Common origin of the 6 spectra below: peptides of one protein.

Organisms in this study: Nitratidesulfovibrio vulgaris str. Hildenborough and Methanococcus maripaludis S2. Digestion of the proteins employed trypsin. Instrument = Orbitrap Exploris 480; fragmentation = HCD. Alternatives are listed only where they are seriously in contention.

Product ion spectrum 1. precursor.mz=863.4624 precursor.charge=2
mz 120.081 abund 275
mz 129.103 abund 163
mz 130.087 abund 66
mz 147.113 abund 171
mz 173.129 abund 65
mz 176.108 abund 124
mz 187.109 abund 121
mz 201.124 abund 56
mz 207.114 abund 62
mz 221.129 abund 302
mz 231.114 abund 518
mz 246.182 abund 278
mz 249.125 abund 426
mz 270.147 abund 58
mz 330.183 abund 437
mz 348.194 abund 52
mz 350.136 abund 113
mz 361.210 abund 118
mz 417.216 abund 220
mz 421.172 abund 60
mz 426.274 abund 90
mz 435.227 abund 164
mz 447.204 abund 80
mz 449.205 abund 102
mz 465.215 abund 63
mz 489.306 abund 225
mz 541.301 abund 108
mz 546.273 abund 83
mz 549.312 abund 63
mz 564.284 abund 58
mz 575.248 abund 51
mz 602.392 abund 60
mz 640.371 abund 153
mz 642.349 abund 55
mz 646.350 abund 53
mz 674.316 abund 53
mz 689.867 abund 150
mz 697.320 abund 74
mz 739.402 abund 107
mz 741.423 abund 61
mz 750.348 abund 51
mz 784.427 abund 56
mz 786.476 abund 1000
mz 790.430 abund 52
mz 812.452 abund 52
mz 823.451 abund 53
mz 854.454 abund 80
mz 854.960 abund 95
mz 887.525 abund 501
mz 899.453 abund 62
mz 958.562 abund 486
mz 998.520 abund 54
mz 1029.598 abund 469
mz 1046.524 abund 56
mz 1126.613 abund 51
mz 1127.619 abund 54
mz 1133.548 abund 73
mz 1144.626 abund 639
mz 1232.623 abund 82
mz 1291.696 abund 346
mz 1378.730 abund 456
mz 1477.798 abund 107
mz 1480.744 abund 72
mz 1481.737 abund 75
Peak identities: 120.081 immonium F, 129.103 y1-H2O, 130.087 y1-NH3, 147.113 y1, 173.129 internal TV-CO, 187.109 internal VS, 201.124 internal TV, 221.129 a2, 231.114 b2-H2O, 246.182 y2, 249.125 b2, 270.147 internal ATP, 330.183 b3-H2O, 348.194 b3, 350.136 internal SFD, 361.210 y3, 417.216 b4-H2O, 421.172 internal SFDA, 426.274 internal PSIK, 435.227 b4, 449.205 internal VSFD, 489.306 y4, 541.301 internal PSIKD, 564.284 b5-H2O, 602.392 y5, 640.371 internal PSIKDV, 646.350 y12(2+), 689.867 y13(2+), 697.320 b6, 739.402 y14(2+), 750.348 b7-H2O, 786.476 y7, 854.454 prec-H2O(2+), 854.960 prec-H2O(2+) iso1, 887.525 y8, 958.562 y9, 1029.598 y10, 1126.613 y11-H2O, 1127.619 y11-H2O iso1, 1144.626 y11, 1291.696 y12, 1378.730 y13, 1477.798 y14, 1480.744 b14, 1481.737 b14 iso1
Possible peptides:
1. FTVSFDAATPSIKDVK	0.99

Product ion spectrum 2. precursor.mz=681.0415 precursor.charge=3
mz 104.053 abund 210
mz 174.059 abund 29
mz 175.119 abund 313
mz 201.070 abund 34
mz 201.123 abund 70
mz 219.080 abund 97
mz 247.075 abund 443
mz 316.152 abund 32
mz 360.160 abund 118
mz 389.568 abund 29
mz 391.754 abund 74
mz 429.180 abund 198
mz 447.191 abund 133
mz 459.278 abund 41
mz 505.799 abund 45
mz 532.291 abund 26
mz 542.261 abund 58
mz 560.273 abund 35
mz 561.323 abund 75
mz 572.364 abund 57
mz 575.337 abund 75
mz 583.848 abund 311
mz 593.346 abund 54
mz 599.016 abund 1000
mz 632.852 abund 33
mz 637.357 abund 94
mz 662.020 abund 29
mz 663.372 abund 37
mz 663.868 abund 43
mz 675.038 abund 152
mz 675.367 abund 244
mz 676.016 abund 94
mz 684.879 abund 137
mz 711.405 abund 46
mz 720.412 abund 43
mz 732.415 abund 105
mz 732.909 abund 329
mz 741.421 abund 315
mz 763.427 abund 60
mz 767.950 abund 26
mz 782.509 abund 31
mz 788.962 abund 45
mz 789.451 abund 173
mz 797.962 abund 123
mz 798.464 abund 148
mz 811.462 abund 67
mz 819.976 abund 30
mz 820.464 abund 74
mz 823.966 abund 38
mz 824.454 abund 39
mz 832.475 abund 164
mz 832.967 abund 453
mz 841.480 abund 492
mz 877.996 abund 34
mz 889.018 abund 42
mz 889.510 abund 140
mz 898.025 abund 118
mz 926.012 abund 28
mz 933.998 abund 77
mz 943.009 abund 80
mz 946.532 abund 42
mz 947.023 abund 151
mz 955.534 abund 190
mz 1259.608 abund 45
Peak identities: 104.053 immonium M, 175.119 y1, 201.123 internal IS, 219.080 a2, 247.075 b2, 316.152 internal DIS, 360.160 b3, 391.754 y6(2+), 429.180 b4-H2O, 447.191 b4, 459.278 y3, 505.799 y8(2+), 542.261 b5-H2O, 560.273 b5, 561.323 y14(3+), 572.364 y4, 575.337 y9-NH3(2+), 583.848 y9(2+), 599.016 y15(3+), 632.852 y10-NH3(2+), 637.357 y16(3+), 675.038 prec-H2O(3+), 675.367 prec-NH3(3+), 684.879 y11(2+), 732.415 y12-H2O(2+), 732.909 y12-NH3(2+), 741.421 y12(2+), 782.509 y6, 788.962 y13-H2O(2+), 789.451 y13-NH3(2+), 797.962 y13(2+), 798.464 y13(2+) iso1, 832.475 y14-H2O(2+), 832.967 y14-NH3(2+), 841.480 y14(2+), 889.018 y15-H2O(2+), 889.510 y15-NH3(2+), 898.025 y15(2+), 933.998 b16(2+), 946.532 y16-H2O(2+), 947.023 y16-NH3(2+), 955.534 y16(2+), 1259.608 b11
Possible peptides:
1. MDISIISDRNNPLLQRR	0.99

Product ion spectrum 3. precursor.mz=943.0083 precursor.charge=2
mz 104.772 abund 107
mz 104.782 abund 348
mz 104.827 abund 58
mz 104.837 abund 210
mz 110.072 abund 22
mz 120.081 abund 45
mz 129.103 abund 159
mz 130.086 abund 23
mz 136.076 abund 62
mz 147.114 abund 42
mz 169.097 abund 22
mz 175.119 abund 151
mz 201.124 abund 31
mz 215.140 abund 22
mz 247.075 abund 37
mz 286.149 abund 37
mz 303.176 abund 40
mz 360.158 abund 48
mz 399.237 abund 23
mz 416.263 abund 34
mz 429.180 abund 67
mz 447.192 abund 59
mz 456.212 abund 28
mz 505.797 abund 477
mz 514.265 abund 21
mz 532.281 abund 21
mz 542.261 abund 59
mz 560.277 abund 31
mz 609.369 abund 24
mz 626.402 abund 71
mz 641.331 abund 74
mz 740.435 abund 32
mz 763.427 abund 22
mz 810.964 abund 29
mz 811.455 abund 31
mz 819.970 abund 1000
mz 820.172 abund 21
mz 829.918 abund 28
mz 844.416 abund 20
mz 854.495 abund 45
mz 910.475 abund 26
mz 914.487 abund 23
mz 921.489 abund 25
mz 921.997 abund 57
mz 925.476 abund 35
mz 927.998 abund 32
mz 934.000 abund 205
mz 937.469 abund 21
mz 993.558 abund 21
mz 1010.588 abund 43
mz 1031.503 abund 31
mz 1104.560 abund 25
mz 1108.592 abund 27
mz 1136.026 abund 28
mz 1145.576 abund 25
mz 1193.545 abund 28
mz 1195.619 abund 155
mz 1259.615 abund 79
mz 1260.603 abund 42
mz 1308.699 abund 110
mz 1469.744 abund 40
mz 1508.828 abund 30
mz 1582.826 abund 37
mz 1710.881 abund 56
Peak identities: 175.119 y1, 201.124 internal IS, 247.075 b2, 286.149 y2-NH3, 303.176 y2, 360.158 b3, 399.237 y3-NH3, 416.263 y3, 429.180 b4-H2O, 447.192 b4, 505.797 y8(2+), 532.281 a5, 542.261 b5-H2O, 560.277 b5, 609.369 y5-NH3, 626.402 y5, 740.435 y6, 763.427 y13(2+), 810.964 y14-H2O(2+), 811.455 y14-NH3(2+), 819.970 y14(2+), 854.495 y7, 934.000 prec-H2O(2+), 993.558 y8-NH3, 1010.588 y8, 1108.592 y9-NH3, 1145.576 b10, 1195.619 y10-NH3, 1259.615 b11, 1308.699 y11-NH3, 1469.744 b13, 1508.828 y13-NH3, 1582.826 b14, 1710.881 b15
Possible peptides:
1. MDISIISDRNNPLLQR	0.99

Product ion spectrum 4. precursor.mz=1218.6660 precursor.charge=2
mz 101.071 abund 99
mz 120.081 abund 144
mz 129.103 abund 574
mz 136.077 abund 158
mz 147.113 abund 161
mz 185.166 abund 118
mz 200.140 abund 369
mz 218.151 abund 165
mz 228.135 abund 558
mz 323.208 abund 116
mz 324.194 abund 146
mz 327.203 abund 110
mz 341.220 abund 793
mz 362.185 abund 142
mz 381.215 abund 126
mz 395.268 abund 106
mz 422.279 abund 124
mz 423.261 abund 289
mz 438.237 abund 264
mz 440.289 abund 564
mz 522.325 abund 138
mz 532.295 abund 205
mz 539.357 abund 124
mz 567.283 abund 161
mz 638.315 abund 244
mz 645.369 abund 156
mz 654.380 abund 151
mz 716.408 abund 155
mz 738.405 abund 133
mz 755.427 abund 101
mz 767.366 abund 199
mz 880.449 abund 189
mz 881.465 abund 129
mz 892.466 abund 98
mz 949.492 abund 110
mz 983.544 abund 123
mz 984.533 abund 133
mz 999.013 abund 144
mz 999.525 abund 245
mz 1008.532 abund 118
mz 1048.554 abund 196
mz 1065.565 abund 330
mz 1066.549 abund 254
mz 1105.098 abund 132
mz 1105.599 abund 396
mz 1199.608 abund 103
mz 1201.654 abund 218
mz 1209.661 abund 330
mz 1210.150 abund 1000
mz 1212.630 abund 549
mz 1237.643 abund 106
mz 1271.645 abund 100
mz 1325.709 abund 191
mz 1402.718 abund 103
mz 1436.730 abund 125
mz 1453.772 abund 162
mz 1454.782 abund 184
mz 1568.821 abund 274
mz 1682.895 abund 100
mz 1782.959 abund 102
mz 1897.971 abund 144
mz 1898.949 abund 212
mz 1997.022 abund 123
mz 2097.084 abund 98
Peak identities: 101.071 a1, 120.081 immonium F, 129.103 y1-H2O, 136.077 immonium Y, 147.113 y1, 200.140 a2, 218.151 y2, 228.135 b2, 323.208 b3-H2O, 324.194 b3-NH3, 341.220 b3, 381.215 y3, 422.279 b4-H2O, 423.261 b4-NH3, 438.237 y4, 440.289 b4, 522.325 b5-NH3, 539.357 b5, 567.283 y5, 638.315 y6, 654.380 b6, 738.405 b7-NH3, 755.427 b7, 767.366 y7, 880.449 y8, 949.492 y17(2+), 983.544 b9, 999.013 y18(2+), 1008.532 y9, 1048.554 y19(2+), 1065.565 y10, 1105.098 y20(2+), 1209.661 prec-H2O(2+), 1210.150 prec-NH3(2+), 1212.630 y11, 1325.709 y12, 1436.730 y13-NH3, 1453.772 y13, 1454.782 y13 iso1, 1568.821 y14, 1782.959 y16, 1897.971 y17, 1997.022 y18
Possible peptides:
1. QVLVVDTLDQIFGKLEAEGYAK	0.99

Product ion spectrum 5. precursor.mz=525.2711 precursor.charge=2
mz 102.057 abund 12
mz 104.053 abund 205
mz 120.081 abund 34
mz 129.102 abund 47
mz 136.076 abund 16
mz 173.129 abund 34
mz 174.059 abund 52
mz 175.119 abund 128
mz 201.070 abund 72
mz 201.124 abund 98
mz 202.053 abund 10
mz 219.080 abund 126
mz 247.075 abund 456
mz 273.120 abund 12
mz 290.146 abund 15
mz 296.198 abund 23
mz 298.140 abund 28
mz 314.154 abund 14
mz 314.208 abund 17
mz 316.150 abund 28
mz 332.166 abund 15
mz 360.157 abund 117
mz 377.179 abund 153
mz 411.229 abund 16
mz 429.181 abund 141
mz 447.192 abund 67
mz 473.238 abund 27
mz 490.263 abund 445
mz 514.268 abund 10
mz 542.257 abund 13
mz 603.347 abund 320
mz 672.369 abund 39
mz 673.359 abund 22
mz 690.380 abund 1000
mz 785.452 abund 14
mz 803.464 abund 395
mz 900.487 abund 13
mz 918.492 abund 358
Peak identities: 104.053 immonium M, 173.129 internal IS-CO, 175.119 y1, 201.124 internal IS, 219.080 a2, 247.075 b2, 273.120 y2-NH3, 290.146 y2, 296.198 internal ISI-H2O, 298.140 internal DIS-H2O, 314.208 internal ISI, 316.150 internal DIS, 332.166 a3, 360.157 b3, 377.179 y3, 429.181 b4-H2O, 447.192 b4, 473.238 y4-NH3, 490.263 y4, 603.347 y5, 672.369 y6-H2O, 673.359 b6, 690.380 y6, 785.452 y7-H2O, 803.464 y7, 900.487 y8-H2O, 918.492 y8
Possible peptides:
1. MDISIISDR	0.99

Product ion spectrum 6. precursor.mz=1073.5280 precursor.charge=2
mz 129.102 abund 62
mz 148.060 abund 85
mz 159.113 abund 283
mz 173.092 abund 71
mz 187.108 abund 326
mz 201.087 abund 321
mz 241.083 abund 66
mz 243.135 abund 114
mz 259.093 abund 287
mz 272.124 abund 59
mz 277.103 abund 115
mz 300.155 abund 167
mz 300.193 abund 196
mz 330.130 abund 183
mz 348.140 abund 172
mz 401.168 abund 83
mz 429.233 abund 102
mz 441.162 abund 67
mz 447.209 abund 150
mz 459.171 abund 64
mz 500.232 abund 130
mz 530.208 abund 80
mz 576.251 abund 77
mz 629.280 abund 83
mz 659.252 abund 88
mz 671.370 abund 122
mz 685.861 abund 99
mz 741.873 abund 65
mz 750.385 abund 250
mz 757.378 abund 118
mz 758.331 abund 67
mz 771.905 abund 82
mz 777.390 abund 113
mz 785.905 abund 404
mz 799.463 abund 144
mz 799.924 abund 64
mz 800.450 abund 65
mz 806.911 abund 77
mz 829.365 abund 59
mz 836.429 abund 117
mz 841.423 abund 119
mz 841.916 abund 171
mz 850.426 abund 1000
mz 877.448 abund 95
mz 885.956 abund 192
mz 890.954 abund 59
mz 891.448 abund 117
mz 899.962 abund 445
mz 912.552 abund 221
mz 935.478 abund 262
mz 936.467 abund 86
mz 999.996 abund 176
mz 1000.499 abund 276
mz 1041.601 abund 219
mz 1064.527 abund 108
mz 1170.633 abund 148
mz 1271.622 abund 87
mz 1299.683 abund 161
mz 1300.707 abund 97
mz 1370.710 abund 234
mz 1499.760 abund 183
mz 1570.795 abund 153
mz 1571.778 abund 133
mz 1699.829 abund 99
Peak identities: 148.060 y1, 159.113 a2, 173.092 internal EA-CO, 187.108 b2, 201.087 internal EA, 243.135 internal LE, 259.093 y2-H2O, 272.124 internal AEA, 277.103 y2, 300.155 internal AEV, 300.193 b3, 330.130 y3-H2O, 348.140 y3, 401.168 internal EAEA, 429.233 b4, 447.209 y4, 459.171 internal EEEA, 576.251 y5, 629.280 y6-H2O, 671.370 b6, 685.861 b12(2+), 741.873 b13-NH3(2+), 750.385 b13(2+), 758.331 y7-H2O, 777.390 b14-NH3(2+), 785.905 b14(2+), 799.463 b7, 829.365 y8-H2O, 841.423 b15-H2O(2+), 841.916 b15-NH3(2+), 850.426 b15(2+), 890.954 b16-H2O(2+), 891.448 b16-NH3(2+), 899.962 b16(2+), 912.552 b8, 935.478 b17(2+), 999.996 b18(2+), 1000.499 b18(2+) iso1, 1041.601 b9, 1064.527 prec-H2O(2+), 1170.633 b10, 1299.683 b11, 1370.710 b12, 1499.760 b13, 1570.795 b14, 1699.829 b15
Possible peptides:
1. SVLEKNKIEEEAEAEVAEE	0.99

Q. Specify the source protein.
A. Small ribosomal subunit protein eS24 (rps24e, P61193, Methanococcus maripaludis).

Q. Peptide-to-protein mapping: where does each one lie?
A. MDISIISDR (1-9), MDISIISDRNNPLLQR (1-16), MDISIISDRNNPLLQRR (1-17), FTVSFDAATPSIKDVK (21-36), QVLVVDTLDQIFGKLEAEGYAK (48-69), SVLEKNKIEEEAEAEVAEE (84-102).

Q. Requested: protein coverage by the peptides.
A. The peptides cover 74 of the 102 residues, i.e. 73%.